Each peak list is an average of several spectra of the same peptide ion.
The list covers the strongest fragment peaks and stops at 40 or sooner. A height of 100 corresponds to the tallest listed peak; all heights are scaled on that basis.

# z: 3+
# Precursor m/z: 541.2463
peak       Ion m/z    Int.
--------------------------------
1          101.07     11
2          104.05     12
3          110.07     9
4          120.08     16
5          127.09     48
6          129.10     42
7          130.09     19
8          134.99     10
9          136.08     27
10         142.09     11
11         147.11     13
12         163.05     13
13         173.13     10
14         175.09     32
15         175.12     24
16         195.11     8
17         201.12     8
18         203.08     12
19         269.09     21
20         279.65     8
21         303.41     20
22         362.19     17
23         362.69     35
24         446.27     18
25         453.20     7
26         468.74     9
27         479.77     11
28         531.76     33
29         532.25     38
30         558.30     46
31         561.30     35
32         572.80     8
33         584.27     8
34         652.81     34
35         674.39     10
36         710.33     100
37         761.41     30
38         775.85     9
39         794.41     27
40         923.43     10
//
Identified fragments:
- y1, 175.12
- y5, 558.30
- y5^2, 279.65
- y8^2, 479.77
- y10^2, 572.80
- y11^2, 652.81
- y12^2, 710.33
- y13^2, 775.85
- b2, 203.08
- a2, 175.09
- Imm-Q, 101.07
- Imm-M, 104.05
Suggested sequence: AMDC(cam)ADRLMPAQSR
ID confidence: almost certain, 99%
Mods: carbamidomethylation on C4
Intensity explained: 36%
Backbone bonds with an ion: 7 of 13
Protein: Uncharacterized protein YfhG (yfhG, P0AD44)
Position in protein: 77-90
Protein's organism: Escherichia coli

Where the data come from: Organism(s): Escherichia coli. Fragmentation mode: HCD.